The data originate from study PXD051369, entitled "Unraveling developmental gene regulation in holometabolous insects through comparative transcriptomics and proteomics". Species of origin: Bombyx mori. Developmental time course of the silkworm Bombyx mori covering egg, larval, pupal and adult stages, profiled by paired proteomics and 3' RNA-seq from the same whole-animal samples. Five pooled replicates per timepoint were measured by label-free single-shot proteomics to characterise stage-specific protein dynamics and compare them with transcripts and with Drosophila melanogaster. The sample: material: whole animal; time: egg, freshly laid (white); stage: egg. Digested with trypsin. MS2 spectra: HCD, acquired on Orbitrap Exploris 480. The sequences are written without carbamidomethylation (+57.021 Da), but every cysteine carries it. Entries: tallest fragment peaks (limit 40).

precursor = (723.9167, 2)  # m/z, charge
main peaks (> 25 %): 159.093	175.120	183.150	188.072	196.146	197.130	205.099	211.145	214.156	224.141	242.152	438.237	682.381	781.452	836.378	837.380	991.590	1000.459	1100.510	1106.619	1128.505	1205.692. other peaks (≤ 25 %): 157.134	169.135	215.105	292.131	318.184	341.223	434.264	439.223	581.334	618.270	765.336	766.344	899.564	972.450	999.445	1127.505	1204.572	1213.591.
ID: QLVDPIVTFSSIK (prob. 99%)
Chemical formula: C67H111N15O20; Precursor mass error: +4.1 ppm; Intensity explained: 38%; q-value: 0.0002; Species: Bombyx mori; Measured neutral mass: 1445.819 Da
Assigned peaks: 214.156 a2, 224.141 b2-18, 242.152 b2, 341.223 b3, 434.264 y4, 438.237 b4-18, 439.223 b4-17, 581.334 y5, 682.381 y6, 781.452 y7, 991.590 y9, 1106.619 y10, 1205.692 y11